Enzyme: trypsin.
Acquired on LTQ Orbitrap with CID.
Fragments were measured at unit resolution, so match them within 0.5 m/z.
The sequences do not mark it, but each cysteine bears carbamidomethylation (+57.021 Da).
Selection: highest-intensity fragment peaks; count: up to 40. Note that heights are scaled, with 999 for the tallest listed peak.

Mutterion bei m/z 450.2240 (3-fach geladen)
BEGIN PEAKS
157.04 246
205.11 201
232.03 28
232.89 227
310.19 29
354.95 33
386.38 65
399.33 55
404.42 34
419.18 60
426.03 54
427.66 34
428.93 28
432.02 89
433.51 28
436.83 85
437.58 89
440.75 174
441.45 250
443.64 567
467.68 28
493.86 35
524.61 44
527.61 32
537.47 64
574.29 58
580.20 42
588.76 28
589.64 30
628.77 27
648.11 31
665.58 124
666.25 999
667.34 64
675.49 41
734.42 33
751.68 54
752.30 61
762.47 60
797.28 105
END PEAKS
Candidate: M[Oxidation]RDPAPSDTSKK
Confidence: almost certain
Lower-ranked matches: none
Modified residues: oxidation on M1
Elemental formula: C54H93N17O21S
Calculated mass: 1347.6453 Da
Error: +3.6 ppm
Cleavages seen: 5 of 11
Measured neutral mass: 1347.650 Da
Assigned peaks: {"y6": 665.58, "y7": 762.47, "b3": 419.18, "b7^2": 386.38, "b8^2": 443.64, "b6-H2O": 666.25}